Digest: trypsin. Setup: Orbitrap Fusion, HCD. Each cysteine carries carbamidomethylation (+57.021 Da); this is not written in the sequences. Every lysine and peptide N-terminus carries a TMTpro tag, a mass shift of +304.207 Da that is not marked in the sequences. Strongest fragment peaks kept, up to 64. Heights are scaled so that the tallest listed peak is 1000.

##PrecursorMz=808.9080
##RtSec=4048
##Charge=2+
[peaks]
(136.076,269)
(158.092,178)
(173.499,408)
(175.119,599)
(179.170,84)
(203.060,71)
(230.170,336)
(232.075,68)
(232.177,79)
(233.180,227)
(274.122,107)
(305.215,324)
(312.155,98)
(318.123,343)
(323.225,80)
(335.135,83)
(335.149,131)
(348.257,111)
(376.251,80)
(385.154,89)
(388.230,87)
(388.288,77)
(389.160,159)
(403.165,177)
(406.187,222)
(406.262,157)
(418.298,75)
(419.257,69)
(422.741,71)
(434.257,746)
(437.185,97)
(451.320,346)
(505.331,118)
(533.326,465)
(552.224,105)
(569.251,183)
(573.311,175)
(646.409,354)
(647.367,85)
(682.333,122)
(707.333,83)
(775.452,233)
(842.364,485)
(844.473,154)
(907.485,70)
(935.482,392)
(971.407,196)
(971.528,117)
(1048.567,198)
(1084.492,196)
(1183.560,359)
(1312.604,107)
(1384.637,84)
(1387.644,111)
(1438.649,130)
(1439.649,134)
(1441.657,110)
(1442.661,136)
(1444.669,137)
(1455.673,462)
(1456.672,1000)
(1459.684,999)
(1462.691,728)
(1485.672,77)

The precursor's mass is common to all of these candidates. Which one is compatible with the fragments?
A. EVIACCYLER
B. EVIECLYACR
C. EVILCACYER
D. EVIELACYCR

It's B: EVIECLYACR. Number of matched b and y ions: 7 for A, 15 for B, 7 for C and 10 for D.

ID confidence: near certain
Peaks accounted for:
136.076  immonium Y
158.092  y1-NH3
175.119  y1
232.075  internal AC
274.122  internal CL
305.215  tag ion
318.123  y2-NH3
335.149  y2
385.154  internal IEC-H2O
389.160  y3-NH3
403.165  internal IEC
406.187  y3
406.262  a1
434.257  b1
437.185  internal CLY
505.331  a2
533.326  b2
552.224  y4-NH3
569.251  y4
646.409  b3
682.333  y5
775.452  b4
842.364  y6
907.485  a5
935.482  b5
971.407  y7
1048.567  b6
1084.492  y8
1183.560  y9